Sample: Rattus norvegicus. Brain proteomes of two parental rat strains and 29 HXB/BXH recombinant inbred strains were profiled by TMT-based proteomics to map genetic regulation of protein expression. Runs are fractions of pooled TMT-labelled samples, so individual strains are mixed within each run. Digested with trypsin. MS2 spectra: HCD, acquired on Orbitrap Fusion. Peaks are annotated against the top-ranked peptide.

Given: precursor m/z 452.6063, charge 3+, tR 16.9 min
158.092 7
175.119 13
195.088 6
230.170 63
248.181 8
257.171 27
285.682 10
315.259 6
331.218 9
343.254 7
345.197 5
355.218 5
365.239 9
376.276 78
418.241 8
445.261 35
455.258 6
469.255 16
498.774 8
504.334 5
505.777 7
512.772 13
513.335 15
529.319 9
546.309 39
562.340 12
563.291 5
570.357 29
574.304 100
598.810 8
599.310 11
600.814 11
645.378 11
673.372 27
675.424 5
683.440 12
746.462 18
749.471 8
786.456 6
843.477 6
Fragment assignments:
376.276  y1
513.335  y2
257.171  y2++
570.357  y3
285.682  y3++
683.440  y4
331.218  b1
445.261  b2
574.304  b3
673.372  b4
786.456  b5
843.477  b6
546.309  a3
645.378  a4
195.088  internal GH
230.170  cleaved tag
Best candidate: (+229.16)-TNEVLGHK(+229.16) [99%]
Mods: a TMT 6/10/11-plex tag on the N-terminus and a TMT 6/10/11-plex tag on K8
Molecular formula: C54[13C]8H104N14[15N]2O17
Calculated mass: 1354.7974 Da
Error: -0.3 ppm
Cleavages seen: 7 of 7
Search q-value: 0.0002
Protein match: non-specific serine/threonine protein kinase (Ttbk2, A0A8I6AER0)
Position in protein: 635-642
Species: Rattus norvegicus
Observed mass: 1354.797 Da